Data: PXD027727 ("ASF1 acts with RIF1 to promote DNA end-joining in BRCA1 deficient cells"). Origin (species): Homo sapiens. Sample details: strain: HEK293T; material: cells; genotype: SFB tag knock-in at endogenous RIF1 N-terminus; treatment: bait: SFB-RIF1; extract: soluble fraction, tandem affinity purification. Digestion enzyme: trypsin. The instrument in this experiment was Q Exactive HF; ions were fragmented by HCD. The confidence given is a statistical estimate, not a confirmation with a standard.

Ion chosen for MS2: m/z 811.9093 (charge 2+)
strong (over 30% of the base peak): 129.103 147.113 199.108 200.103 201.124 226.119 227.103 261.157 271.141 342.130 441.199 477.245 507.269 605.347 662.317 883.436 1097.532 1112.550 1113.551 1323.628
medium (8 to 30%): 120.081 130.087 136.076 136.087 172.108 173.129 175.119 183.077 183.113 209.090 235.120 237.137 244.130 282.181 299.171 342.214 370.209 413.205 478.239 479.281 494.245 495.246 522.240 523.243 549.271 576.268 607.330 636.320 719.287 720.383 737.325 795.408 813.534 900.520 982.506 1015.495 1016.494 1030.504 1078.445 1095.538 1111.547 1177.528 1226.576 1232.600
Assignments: y1 +K 147.113, y4 +GC[+71.0371]V 477.245, y5 +K 605.347, y7 +YD 883.436, y8 +V 982.506, y9 +D 1097.532, y9++ 549.271, y10 +E 1226.576, y11 +P 1323.628, y11++ 662.317, b2 +IS 201.124, y1-H2O 129.103, y1-NH3 130.087, b2-H2O 183.113, b3-H2O 282.181, a2 173.129, int PED 342.130, int SVPE 413.205, int VPED 441.199, int PEDVYD 719.287, imm(Y) 136.076
Sequence: ISVPEDVYDKGC[+71.0371]VK
Certainty: 90%